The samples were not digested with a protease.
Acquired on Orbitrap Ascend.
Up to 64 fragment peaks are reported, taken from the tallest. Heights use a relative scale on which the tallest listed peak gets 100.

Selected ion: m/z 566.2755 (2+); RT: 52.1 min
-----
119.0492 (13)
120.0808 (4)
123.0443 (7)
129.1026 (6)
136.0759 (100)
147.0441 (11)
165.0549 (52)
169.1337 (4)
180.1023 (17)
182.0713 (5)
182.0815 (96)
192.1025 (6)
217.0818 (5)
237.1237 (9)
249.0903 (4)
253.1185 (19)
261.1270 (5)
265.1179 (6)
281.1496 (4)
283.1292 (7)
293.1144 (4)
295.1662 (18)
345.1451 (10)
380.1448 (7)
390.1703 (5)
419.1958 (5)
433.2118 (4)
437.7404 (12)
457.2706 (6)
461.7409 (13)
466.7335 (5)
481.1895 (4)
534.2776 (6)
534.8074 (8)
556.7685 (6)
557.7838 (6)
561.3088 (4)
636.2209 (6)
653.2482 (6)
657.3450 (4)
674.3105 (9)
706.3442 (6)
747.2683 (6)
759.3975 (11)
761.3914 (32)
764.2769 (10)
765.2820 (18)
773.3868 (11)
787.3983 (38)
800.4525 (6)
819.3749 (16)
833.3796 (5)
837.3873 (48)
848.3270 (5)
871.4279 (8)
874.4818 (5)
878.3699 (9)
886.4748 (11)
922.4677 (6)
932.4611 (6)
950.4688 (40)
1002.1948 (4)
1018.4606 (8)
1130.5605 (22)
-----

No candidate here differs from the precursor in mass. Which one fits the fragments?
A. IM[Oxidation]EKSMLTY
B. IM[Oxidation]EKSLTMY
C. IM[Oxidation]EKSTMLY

C, namely IM[Oxidation]EKSTMLY. Matching b and y ions: 7 for A, 6 for B and 10 for C.

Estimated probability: 0.99
Assigned peaks: immonium Y 136.08, y(1) 182.08, b(2) 261.13, y(2) 295.17, b(3) 390.17, b(7)(2+) 419.20, internal STML 433.21, b(8)-H2O(2+) 466.73, precursor-CH4SO(2+) 534.28, b(6) 706.34, b(7)-CH4SO 773.39, b(7)-H2O 819.37, b(7) 837.39, y(7) 871.43, b(8)-CH4SO 886.47, b(8)-H2O 932.46, b(8) 950.47, y(8) 1018.46